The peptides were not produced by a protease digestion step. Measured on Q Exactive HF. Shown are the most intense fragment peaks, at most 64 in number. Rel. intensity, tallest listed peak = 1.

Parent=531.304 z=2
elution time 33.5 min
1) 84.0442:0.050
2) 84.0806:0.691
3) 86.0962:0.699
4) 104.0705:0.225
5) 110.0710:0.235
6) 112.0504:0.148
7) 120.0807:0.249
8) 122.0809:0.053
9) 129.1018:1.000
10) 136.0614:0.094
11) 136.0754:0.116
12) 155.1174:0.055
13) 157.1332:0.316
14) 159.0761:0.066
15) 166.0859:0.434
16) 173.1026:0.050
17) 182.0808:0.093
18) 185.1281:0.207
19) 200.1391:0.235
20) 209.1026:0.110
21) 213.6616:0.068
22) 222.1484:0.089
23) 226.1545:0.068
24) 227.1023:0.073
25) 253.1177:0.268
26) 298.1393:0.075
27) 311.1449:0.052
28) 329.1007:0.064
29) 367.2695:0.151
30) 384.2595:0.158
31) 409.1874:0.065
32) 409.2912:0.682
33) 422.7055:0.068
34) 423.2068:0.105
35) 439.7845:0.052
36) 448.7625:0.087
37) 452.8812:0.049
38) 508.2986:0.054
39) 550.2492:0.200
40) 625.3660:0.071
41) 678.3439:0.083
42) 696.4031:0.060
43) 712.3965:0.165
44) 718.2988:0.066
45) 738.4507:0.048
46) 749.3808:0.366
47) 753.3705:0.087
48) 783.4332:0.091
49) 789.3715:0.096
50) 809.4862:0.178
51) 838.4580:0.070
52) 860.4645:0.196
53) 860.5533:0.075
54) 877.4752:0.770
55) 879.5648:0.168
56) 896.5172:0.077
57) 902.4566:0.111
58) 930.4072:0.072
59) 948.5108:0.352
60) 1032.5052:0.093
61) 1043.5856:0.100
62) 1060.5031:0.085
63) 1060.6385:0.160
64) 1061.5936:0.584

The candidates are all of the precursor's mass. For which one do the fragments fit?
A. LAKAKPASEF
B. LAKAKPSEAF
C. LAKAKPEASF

Best fit: C
Series b and y, matched ions: 10 for A, 10 for B and 13 for C.

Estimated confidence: 99%
Annotated peaks: y8 = 877.4752 | L/I immonium = 86.0962 | K-NH3 immonium = 84.0806 | precursor = 1061.5936 | y1 = 166.0859 | y7 = 749.3808 | y9 = 948.5108 | a2 = 157.1332 | y2 = 253.1177 | F immonium = 120.0807 | b2 = 185.1281 | y5 = 550.2492 | b8 = 809.4862 | b4 = 384.2595 | b9++ = 448.7625 | y6 = 678.3439 | b9 = 896.5172 | int(PEA) = 298.1393 | E-H2O immonium = 84.0442 | b7 = 738.4507